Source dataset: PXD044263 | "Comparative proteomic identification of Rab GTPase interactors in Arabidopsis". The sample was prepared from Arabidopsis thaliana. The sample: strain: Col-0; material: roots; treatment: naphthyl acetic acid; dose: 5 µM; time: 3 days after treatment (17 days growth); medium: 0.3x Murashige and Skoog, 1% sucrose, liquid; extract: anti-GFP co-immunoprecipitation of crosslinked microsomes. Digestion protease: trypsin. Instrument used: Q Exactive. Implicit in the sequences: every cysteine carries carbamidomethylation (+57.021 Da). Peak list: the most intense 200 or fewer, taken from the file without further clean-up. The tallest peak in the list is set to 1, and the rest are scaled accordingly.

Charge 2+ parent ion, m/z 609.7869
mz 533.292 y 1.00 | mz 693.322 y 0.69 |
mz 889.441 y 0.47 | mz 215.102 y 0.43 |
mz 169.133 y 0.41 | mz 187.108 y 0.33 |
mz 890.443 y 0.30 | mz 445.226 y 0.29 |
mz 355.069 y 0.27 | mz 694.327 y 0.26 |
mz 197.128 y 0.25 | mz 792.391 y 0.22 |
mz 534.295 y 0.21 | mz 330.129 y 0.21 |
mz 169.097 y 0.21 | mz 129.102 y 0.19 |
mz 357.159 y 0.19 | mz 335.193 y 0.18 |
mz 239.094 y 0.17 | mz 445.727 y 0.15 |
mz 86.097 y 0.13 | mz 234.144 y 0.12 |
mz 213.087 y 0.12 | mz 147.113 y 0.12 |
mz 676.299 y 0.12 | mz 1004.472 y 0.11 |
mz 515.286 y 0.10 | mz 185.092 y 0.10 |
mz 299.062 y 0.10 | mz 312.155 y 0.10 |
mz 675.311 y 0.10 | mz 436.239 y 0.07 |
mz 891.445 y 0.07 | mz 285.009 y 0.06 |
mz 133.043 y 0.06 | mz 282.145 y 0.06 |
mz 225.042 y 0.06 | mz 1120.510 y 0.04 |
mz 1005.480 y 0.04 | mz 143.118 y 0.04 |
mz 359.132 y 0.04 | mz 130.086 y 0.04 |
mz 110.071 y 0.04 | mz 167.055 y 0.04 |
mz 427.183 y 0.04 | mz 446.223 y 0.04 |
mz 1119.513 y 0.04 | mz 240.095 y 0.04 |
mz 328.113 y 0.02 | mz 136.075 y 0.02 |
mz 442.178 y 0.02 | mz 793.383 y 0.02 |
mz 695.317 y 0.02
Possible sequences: {"VDDPVCPTTSK": 0.99}
Calculated monoisotopic mass: 1217.5598 Da
Error: -0.5 ppm
Share of listed intensity explained: 83%
Cleavages seen: 9 of 10
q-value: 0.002
Order taken from the database: V1-D2
Peak assignments: 129.102: y1-H2O, 130.086: y1-NH3, 133.043: immonium C(cam), 147.113: y1, 169.133: int(PV-CO), 185.092: int(DP-CO), 187.108: a2, 197.128: int(PV), 213.087: int(DP), 215.102: b2, 234.144: y2, 312.155: int(DPV), 328.113: int(DDP), 330.129: b3, 335.193: y3, 357.159: int(PVC), 427.183: b4, 436.239: y4, 445.226: y8^2, 445.727: y8^2 iso1, 515.286: y5-H2O, 533.292: y5, 534.295: y5 iso1, 675.311: y6-H2O, 676.299: y6-NH3, 693.322: y6, 694.327: y6 iso1, 792.391: y7, 889.441: y8, 890.443: y8 iso1, 891.445: y8 iso2, 1004.472: y9, 1005.480: y9 iso1